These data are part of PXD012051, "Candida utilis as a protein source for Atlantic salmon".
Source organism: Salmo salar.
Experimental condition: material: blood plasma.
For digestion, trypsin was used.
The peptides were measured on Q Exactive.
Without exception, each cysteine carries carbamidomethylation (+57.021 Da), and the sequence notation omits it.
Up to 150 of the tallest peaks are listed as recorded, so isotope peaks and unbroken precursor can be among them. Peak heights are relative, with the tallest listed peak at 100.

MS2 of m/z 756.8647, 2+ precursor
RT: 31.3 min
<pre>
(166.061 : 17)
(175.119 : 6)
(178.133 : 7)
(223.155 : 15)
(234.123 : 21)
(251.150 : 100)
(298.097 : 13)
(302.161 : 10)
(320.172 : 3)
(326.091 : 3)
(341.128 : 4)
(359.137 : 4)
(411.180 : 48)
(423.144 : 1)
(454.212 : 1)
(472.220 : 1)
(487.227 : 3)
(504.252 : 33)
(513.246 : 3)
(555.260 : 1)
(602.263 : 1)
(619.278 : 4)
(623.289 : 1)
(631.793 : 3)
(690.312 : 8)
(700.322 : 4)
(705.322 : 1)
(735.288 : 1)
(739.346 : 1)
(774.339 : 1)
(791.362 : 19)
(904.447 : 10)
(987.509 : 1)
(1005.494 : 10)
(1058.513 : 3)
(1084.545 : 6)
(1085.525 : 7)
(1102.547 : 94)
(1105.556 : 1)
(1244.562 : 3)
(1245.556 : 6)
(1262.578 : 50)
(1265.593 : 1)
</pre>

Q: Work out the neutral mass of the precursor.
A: The m/z less the proton mass (1.00728), all multiplied by 2, is 1511.715 Da.

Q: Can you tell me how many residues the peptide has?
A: A total of 13 residues.

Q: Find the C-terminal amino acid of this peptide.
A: The residue is arginine (R).

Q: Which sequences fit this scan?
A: LHCPTLTADNSQR (confidence 99%)

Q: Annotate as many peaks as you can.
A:
| m/z | ion |
|---|---|
| 175.119 | y1 +R |
| 504.252 | y4 +NSQ |
| 619.278 | y5 +D |
| 690.312 | y6 +A |
| 791.362 | y7 +T |
| 904.447 | y8 +L |
| 1005.494 | y9 +T |
| 1102.547 | y10 +P |
| 1262.578 | y11 +C |
| 631.793 | y11^2 |
| 700.322 | y12^2 +H |
| 251.150 | b2 +LH |
| 411.180 | b3 +C |
| 487.227 | y4-NH3 |
| 774.339 | y7-NH3 |
| 1084.545 | y10-H2O |
| 1085.525 | y10-NH3 |
| 1244.562 | y11-H2O |
| 1245.556 | y11-NH3 |
| 223.155 | a2 |
| 298.097 | internal HC |
| 341.128 | internal CPT-H2O |
| 359.137 | internal CPT |
| 472.220 | internal CPTL |

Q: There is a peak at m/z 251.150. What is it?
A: Peak m/z 251.150 -> b2: the first 2 residues (LH), charge 1+.

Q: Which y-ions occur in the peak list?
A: y1, y4, y5, y6, y7, y8, y9, y10, y11 and y12.

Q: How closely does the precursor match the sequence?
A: We calculate m/z 756.8648, so the error is -0.2 ppm.

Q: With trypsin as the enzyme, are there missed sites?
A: No missed sites.